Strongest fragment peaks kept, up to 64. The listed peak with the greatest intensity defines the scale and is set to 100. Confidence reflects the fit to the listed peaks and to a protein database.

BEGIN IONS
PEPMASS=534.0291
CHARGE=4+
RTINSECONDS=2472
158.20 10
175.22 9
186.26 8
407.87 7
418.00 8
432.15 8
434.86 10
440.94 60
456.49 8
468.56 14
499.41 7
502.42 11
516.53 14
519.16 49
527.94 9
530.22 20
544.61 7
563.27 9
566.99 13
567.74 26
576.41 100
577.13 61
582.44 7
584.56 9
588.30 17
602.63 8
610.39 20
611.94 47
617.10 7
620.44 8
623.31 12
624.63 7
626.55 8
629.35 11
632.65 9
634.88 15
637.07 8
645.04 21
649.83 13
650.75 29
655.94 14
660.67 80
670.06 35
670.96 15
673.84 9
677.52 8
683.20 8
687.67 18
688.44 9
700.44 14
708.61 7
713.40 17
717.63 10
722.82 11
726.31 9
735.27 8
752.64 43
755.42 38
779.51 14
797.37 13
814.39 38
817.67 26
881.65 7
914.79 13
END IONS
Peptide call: NAWKEANPADTTGRPHLVR [99%]
Monoisotopic mass: 2132.0875 Da
Precursor error: -0.1 ppm
Source protein: Myelin basic protein (MBP, A0ABM5GB13)
Protein positions: 76-94
Precursor neutral mass: 2132.087 Da
Order taken from the database: G13-V18
Ions assigned:
* 158.20 = a2 or y1-17
* 175.22 = y1
* 186.26 = b2
* 407.87 = b7(2+)
* 418.00 = y7(2+)
* 440.94 = y12(3+)
* 456.49 = b8(2+)
* 468.56 = y8(2+)
* 502.42 = y14(3+)
* 519.16 = y9(2+)
* 576.41 = y10(2+)
* 588.30 = y16(3+)
* 611.94 = y11(2+)
* 629.35 = b5
* 660.67 = y12(2+)
* 670.06 = b13-18(2+)
* 673.84 = y18(3+)
* 683.20 = b6-17
* 700.44 = b6
* 708.61 = y13-18(2+)
* 717.63 = y13(2+)
* 752.64 = y14(2+)
* 797.37 = b7-17
* 814.39 = b7
* 817.67 = y15(2+)
* 881.65 = y16(2+)

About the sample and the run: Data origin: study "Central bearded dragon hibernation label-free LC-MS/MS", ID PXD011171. The sample was prepared from Pogona vitticeps. The protein sample was treated with trypsin for digestion. Instrument used: Orbitrap Fusion Lumos. MS2 resolution: low (0.5 m/z tolerance).